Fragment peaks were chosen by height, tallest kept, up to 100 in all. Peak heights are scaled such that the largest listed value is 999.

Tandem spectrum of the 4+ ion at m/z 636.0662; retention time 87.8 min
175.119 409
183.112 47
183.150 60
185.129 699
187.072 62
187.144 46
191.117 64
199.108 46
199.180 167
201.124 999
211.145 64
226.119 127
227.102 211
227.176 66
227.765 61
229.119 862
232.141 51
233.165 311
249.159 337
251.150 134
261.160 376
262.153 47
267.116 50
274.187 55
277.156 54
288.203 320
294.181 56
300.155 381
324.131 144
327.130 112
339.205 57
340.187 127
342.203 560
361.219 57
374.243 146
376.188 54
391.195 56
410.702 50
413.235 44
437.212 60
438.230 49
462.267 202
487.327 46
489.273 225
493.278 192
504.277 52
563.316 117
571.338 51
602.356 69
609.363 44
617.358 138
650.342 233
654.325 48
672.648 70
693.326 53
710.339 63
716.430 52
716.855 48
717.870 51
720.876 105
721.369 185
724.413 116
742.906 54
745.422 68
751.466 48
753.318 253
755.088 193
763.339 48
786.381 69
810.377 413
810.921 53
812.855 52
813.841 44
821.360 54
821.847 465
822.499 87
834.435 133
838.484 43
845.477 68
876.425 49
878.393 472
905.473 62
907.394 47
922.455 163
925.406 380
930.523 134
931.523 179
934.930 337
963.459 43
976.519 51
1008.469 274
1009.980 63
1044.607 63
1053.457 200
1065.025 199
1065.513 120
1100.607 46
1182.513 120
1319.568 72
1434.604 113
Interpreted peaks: 175.119 -> y1 +R, 274.187 -> y2 +V, 361.219 -> y3 +S, 462.267 -> y4 +T, 563.316 -> y5 +T, 650.342 -> y6 +S, 810.377 -> y7 +C(cam), 925.406 -> y8 +N(deam), 1053.457 -> y9 +Q, 1182.513 -> y10 +E, 1319.568 -> y11 +H, 1434.604 -> y12 +D, 753.318 -> y13^2 +A, 821.847 -> y14^2 +H, 878.393 -> y15^2 +L, 934.930 -> y16^2 +I, 1008.469 -> y17^2 +F, 672.648 -> y17^3, 1065.025 -> y18^2 +L, 710.339 -> y18^3, 786.381 -> y20^3 +DI, 185.129 -> b2 +AL, 300.155 -> b3 +D, 413.235 -> b4 +I, 907.394 -> y8-H2O, 812.855 -> y14-H2O^2, 324.131 -> internal-HAD, 342.203 -> internal-LDI, 374.243 -> internal-ILF, 437.212 -> internal-LHAD, 487.327 -> internal-ILFI, 489.273 -> internal-DILF
Sequences that fit: {"ALDILFILHADHEQN(deam)C(cam)STTSVR": 0.99}
Modified residues: deamidation on N15 and carbamidomethylation on C16
Chemical formula: C109H173N31O37S
Explained intensity: 46%
Bonds covered: 20 of 21
Protein's organism: Myxococcus xanthus
Order taken from the database: A1-L2

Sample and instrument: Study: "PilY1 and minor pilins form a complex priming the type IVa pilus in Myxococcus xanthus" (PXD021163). The origin of the sample is Myxococcus xanthus DK 1622. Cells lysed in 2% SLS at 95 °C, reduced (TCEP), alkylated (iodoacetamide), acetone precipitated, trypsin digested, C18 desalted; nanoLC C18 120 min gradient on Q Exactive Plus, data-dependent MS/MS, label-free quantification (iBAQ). Experimental condition: strain: DK1622 derivative. Proteins were cut into peptides with trypsin.